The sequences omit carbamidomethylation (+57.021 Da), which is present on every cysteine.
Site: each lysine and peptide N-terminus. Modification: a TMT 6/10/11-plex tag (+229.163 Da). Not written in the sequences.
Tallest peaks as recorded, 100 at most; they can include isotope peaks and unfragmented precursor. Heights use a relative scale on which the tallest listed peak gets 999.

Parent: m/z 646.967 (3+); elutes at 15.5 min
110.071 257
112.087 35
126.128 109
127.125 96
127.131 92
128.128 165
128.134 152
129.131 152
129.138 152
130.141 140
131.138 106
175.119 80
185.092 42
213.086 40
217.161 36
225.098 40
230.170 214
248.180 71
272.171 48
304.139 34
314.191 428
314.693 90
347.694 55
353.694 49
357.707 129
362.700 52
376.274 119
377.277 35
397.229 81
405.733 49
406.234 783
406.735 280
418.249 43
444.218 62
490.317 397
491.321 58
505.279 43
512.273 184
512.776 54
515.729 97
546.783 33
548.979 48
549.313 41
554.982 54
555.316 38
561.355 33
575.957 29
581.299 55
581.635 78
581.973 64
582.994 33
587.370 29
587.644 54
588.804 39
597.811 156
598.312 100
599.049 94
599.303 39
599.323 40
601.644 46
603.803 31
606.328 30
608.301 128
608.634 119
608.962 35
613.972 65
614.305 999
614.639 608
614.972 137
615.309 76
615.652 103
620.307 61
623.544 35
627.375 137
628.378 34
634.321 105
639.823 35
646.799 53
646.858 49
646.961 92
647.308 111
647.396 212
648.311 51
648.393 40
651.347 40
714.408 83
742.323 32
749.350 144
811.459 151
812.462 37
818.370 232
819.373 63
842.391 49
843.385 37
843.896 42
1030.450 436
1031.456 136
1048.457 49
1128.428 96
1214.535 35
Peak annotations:
376.274	y1 +K
490.317	y2 +N
627.375	y3 +H
314.191	y3++
714.408	y4 +S
357.707	y4++
811.459	y5 +P
406.234	y5++
512.273	y7++ +PD
418.249	b2 +ST
505.279	b3 +S
634.321	b4 +E
749.350	b5 +D
1128.428	b8 +S[+79.9663]PD
397.229	y5-H2O++
546.783	y8-H3PO4++
818.370	b6-H3PO4
1030.450	b8-H3PO4
1214.535	b10-H3PO4
606.328	a4
614.305	prec-H3PO4+++
646.961	prec+++
185.092	int PS
213.086	int PD
225.098	int SH
110.071	immonium H
230.170	intact tag
126.128	reporter ion
127.125	reporter ion
127.131	reporter ion
128.128	reporter ion
128.134	reporter ion
129.131	reporter ion
129.138	reporter ion
130.141	reporter ion
131.138	reporter ion
314.693	y3++ M+1
377.277	y1 M+1
406.735	y5++ M+1
491.321	y2 M+1
512.776	y7++ M+1
614.639	prec-H3PO4+++ M+1
614.972	prec-H3PO4+++ M+2
615.309	prec-H3PO4+++ M+3
628.378	y3 M+1
812.462	y5 M+1
819.373	b6-H3PO4 M+1
1031.456	b8-H3PO4 M+1
Leading candidate: STSEDS[+79.9663]PDPSHNK
How sure: almost certain
Mods: phosphorylation on S6
Formula: C71[13C]8H126N19[15N]2O33P
Intensity explained: 72%
Cleavages seen: 10 of 12
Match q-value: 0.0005

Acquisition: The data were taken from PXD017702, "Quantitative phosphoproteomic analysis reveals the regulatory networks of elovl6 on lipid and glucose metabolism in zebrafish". Sample source (organism): Danio rerio. Recorded for this sample: material: liver; extract: IMAC phosphopeptide enrichment; tmt mix: wild type and elovl6 knockout livers. The proteins were cleaved with trypsin. Spectra from Q Exactive Plus, fragmentation method HCD.